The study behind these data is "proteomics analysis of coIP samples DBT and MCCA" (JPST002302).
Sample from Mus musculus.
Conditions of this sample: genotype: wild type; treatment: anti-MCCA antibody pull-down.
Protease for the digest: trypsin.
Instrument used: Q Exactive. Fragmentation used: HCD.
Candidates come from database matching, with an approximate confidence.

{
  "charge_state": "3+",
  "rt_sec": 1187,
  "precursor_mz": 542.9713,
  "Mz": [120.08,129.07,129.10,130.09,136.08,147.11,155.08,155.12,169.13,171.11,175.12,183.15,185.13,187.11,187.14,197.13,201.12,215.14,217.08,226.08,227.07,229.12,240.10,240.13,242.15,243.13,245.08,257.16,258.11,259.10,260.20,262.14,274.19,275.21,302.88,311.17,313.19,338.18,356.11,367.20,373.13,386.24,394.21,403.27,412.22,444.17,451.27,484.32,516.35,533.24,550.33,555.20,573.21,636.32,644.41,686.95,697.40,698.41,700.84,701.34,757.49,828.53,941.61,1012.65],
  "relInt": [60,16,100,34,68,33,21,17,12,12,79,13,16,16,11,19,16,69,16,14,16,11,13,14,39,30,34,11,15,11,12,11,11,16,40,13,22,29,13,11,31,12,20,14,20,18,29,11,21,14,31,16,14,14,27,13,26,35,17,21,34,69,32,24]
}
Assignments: 129.10 is y1-18, 130.09 is y1-17, 147.11 is y1, 215.14 is a2, 243.13 is b2, 275.21 is y2, 313.19 is internal QAL, 373.13 is internal DEQ, 386.24 is y3-17, 403.27 is y3, 444.17 is internal DEQA, 516.35 is y4, 644.41 is y5, 757.49 is y6, 828.53 is y7, 941.61 is y8, 1012.65 is y9
Best match: IEDEQALALQLQKK
Chance of being right: 0.99
Chemical formula: C71H123N19O24
Precursor mass error: -4.2 ppm
Intensity explained: 37%
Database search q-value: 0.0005
Source protein: Myosin-6 (Myh6, Q02566)
Location: 1096-1109
Precursor neutral mass: 1625.892 Da